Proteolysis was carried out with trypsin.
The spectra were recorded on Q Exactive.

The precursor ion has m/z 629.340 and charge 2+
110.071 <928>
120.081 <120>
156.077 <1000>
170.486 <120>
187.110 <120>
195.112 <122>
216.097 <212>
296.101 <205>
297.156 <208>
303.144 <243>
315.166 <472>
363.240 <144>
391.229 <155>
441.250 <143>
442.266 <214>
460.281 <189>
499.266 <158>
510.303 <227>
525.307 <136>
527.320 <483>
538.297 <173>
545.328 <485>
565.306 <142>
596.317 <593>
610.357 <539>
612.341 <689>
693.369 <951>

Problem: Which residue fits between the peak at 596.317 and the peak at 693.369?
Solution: Measured gap 97.052 versus residue mass 97.053: a match to proline (P).

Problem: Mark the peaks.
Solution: {"156.077": "y1 +H", "303.144": "y2 +F", "499.266": "y4 +PV", "596.317": "y5 +P", "693.369": "y6 +P", "216.097": "b2 +NT", "315.166": "b3 +V", "565.306": "b5 +IH", "297.156": "b3-H2O", "195.112": "int PP", "391.229": "int PPPV", "441.250": "int PPVF", "538.297": "int PPPVF", "110.071": "Imm-H", "120.081": "Imm-F"}

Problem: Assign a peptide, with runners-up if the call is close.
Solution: NTVIHPPPVFH, very strong

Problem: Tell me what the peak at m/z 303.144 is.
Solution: Ion: y2. m/z: 303.144. Corresponds to the last 2 residues (FH), charge 1+.

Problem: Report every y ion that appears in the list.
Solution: y1, y2, y4, y5 and y6.

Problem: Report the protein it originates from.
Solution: GPI anchored protein, putative (AFUA_4G09600, Q4WPK6, Aspergillus fumigatus), residues 447 to 457.

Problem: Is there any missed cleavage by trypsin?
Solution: No.